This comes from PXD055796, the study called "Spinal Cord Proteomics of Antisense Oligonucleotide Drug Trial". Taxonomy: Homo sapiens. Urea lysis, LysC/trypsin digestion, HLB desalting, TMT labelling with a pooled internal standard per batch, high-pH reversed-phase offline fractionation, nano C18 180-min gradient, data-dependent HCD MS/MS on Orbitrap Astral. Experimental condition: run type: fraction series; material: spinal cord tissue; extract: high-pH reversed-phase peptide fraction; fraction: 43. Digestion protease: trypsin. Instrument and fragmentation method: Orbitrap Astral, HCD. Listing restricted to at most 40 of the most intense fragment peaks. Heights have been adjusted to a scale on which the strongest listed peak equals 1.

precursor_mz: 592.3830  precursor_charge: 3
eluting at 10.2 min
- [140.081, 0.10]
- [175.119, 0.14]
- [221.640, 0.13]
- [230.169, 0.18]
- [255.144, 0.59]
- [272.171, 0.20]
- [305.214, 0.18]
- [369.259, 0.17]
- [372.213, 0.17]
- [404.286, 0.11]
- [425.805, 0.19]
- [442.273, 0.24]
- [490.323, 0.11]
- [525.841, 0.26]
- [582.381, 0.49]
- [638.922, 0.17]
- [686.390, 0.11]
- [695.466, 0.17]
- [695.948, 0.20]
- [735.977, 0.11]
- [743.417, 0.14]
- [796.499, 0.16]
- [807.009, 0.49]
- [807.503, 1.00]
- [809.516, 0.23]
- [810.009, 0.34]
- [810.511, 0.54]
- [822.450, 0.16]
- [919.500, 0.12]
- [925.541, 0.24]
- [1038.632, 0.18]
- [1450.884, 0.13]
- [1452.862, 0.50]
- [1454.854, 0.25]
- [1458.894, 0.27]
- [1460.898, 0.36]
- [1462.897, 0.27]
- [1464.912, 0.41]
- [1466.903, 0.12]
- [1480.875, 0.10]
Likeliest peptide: (tmtpro)-K(tmtpro)IEALLNLPR
Estimated probability: 99%
Elemental formula: C69[13C]14H145N17[15N]4O20
Calculated mass: 1774.1326 Da
Precursor error: -3.0 ppm
Explained intensity: 33%
Backbone bonds with an ion: 9 of 9
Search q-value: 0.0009
Protein: Complex I assembly factor TIMMDC1, mitochondrial (TIMMDC1, Q9NPL8)
Position in protein: 265-274
Protein's organism: Homo sapiens
Labelled peaks: 175.119 = y1, 255.144 = y2-NH3, 272.171 = y2, 305.214 = cleaved tag, 369.259 = b1²⁺, 425.805 = b2²⁺, 490.323 = b3²⁺, 525.841 = b4²⁺, 582.381 = b5²⁺, 638.922 = b6²⁺, 695.948 = b7²⁺, 796.499 = y7, 925.541 = y8, 1038.632 = y9